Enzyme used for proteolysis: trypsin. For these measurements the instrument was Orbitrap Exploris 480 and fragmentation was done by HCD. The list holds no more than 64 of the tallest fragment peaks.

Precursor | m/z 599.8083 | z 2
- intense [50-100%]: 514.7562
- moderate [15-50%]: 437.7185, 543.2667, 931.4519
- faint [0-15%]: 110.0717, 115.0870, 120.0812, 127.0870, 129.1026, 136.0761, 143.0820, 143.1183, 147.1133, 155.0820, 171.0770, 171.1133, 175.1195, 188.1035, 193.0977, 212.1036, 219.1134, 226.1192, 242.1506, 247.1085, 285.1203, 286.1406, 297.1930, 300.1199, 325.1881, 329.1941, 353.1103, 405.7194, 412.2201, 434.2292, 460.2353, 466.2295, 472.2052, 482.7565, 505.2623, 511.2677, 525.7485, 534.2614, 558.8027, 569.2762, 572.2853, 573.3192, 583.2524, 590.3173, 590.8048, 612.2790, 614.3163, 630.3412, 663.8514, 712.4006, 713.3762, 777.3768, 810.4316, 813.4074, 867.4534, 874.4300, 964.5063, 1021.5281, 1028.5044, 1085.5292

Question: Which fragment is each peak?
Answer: 175.1195: y1 +R, 329.1941: y3 +GP, 460.2353: y4 +M, 573.3192: y5 +L, 630.3412: y6 +G, 777.3768: y7 +M[Oxidation], 874.4300: y8 +P, 437.7185: y8^2, 931.4519: y9 +G, 466.2295: y9^2, 1028.5044: y10 +P, 514.7562: y10^2, 1085.5292: y11 +G, 543.2667: y11^2, 171.1133: b2 +LG, 325.1881: b4 +PG, 569.2762: b6 +PM[Oxidation], 713.3762: y7-64, 810.4316: y8-64, 405.7194: y8-64^2, 867.4534: y9-64, 434.2292: y9-64^2, 964.5063: y10-64, 482.7565: y10-64^2, 1021.5281: y11-64, 511.2677: y11-64^2, 143.1183: a2, 297.1930: a4, 590.8048: p-18^2, 127.0870: internal GP-28, 155.0820: internal GP, 212.1036: internal GPG

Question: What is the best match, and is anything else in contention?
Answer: LGPGPM[Oxidation]GLMGPR
Probability correct: 95%

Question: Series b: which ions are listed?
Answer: b2, b4 and b6.

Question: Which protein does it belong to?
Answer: Collagen type I alpha 2 chain (COL1A2, A0A8C8XMR9, Panthera leo), residues 89 to 100.

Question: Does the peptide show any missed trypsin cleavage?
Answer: No site was missed.

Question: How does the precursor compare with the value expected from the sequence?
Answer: The error is +1.8 ppm, given a calculated m/z of 599.8072.